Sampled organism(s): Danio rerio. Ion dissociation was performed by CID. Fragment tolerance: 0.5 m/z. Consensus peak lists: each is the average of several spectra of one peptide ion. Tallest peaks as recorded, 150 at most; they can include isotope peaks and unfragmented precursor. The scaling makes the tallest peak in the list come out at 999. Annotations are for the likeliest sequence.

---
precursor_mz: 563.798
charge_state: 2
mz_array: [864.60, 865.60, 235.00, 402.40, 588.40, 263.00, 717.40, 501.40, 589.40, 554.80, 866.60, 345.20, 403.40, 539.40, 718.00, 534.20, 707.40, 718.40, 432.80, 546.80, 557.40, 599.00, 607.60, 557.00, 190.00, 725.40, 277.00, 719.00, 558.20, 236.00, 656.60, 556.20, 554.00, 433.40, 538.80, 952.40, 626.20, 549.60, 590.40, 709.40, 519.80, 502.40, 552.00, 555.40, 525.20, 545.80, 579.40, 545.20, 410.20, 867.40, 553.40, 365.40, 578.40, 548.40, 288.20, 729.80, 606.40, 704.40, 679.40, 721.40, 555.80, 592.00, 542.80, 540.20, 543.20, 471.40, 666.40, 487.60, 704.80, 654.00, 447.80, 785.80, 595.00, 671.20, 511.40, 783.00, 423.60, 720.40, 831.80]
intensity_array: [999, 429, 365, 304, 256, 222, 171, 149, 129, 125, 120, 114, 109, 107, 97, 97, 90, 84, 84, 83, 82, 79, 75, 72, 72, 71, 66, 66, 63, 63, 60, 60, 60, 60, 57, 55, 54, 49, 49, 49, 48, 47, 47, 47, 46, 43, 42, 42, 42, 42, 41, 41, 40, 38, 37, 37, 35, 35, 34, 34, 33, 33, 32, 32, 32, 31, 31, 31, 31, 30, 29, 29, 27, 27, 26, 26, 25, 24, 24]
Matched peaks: 288.20 y2 +IR, 345.20 y3 +G, 402.40 y4 +G, 501.40 y5 +V, 588.40 y6 +S, 717.40 y7 +E, 864.60 y8 +F, 432.80 y8^2, 263.00 b2 +YV, 410.20 b3 +F, 539.40 b4 +E, 626.20 b5 +S, 725.40 b6 +V, 952.40 b9 +GGI, 707.40 b6-18, 235.00 a2, 511.40 a4, 554.80 precursor-18^2, 403.40 y4 iso1, 502.40 y5 iso1, 589.40 y6 iso1, 865.60 y8 iso1
Match: YVFESVGGIR [confident]
PTMs: none; Elemental formula: C52H79N13O15; Intensity explained: 59%; Bonds covered: 8 of 9; Residues whose order the peaks leave open: Y1-V2